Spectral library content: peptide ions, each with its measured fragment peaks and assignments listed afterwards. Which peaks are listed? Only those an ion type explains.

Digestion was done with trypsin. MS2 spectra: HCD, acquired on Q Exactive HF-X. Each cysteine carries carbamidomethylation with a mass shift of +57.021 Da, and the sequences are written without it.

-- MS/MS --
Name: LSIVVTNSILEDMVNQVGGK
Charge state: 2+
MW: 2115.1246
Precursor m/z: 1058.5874
Ion m/z  rel_int  Ion
129.1043  16.2  y1-H2O
147.1148  15.1  y1
185.1676  12.4  internal IV-CO
199.1467  9.6  internal VV
201.1263  31.4  b2
204.1381  12.5  y2
213.1632  15.1  internal IV
261.1594  92.7  y3
282.1853  17.8  internal SIV-H2O
296.2010  100.0  b3-H2O
300.1965  38.6  internal SIV
312.2332  8.9  internal IVV
314.2121  70.1  b3
360.2292  35.0  y4
385.2876  38.2  a4
395.2721  26.6  b4-H2O
399.2663  33.3  internal SIVV
413.2821  91.6  b4
484.3551  9.4  a5
488.2910  17.1  y5
494.3415  15.0  b5-H2O
512.3525  22.2  b5
595.3936  16.4  b6-H2O
602.3345  59.0  y6
701.4055  20.8  y7
814.4777  11.5  b8
832.4473  31.2  y8
909.5504  9.3  b9-H2O
947.4724  42.6  y9
1076.5178  51.5  y10
1189.6055  82.9  y11
1302.6873  28.1  y12
1389.7240  27.9  y13
1503.7635  31.3  y14
1587.8037  12.2  y15-NH3
1604.8158  52.1  y15
Est. probability: 99%

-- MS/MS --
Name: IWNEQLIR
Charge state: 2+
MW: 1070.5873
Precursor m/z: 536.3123
Ion m/z  rel_int  Ion
159.0939  20.0  imm(W)
175.1216  20.8  y1
272.1797  29.8  a2
288.2073  18.9  y2
300.1759  15.1  b2
401.2918  6.1  y3
471.2527  6.3  y7-NH3(2+)
529.3537  13.8  y4
658.3970  17.3  y5
755.4155  8.4  y6-NH3
772.4420  100.0  y6
941.4917  4.7  y7-NH3
958.5239  31.0  y7
Est. probability: 90%